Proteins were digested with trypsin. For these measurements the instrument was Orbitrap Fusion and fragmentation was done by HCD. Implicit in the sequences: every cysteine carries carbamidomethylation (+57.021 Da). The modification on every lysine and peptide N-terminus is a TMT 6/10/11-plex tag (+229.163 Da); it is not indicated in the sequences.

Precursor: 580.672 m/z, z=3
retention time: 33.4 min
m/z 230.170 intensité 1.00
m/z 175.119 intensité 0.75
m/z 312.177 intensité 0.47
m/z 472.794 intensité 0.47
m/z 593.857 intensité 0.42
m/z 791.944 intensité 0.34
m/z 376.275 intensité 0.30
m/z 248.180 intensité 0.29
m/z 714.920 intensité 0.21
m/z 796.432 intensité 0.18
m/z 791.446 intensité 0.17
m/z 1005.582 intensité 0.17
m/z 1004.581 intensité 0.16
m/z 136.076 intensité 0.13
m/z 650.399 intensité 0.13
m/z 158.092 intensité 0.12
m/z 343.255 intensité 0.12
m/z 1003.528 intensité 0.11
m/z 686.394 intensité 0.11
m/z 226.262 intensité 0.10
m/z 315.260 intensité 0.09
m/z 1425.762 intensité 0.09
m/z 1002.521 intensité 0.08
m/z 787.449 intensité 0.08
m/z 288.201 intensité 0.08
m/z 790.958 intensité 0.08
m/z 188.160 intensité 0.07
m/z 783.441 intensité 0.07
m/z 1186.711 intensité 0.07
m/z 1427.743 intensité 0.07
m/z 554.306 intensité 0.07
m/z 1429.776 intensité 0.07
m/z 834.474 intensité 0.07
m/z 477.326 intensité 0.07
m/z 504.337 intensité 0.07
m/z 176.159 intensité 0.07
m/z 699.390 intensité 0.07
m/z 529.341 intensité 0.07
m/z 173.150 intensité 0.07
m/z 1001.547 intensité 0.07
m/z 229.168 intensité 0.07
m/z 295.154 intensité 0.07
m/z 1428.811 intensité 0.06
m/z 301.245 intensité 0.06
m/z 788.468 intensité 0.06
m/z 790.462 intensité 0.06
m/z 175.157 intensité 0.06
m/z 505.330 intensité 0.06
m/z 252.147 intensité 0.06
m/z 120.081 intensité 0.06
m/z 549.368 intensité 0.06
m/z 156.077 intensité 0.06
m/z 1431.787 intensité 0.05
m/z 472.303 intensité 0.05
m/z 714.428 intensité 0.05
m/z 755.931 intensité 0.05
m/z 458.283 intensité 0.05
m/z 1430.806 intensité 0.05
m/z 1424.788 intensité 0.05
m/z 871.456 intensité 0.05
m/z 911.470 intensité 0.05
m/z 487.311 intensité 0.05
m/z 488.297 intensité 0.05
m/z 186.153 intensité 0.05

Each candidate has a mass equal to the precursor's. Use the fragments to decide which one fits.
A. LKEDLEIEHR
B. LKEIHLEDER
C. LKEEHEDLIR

The answer is A.

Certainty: 99%
Matched peaks: 230.17 -> tag ion | 175.12 -> y1 | 312.18 -> y2 | 472.79 -> b4++ | 593.86 -> b6++ | 714.92 -> b8++ | 796.43 -> y6 | 650.40 -> b7++ | 158.09 -> y1-NH3 | 343.26 -> b1 | 315.26 -> a1 | 783.44 -> b9++ | 1186.71 -> b6 | 554.31 -> y4 | 699.39 -> y9++ | 529.34 -> b5++ | 295.15 -> y2-NH3 | 1428.81 -> b8 | 911.47 -> y7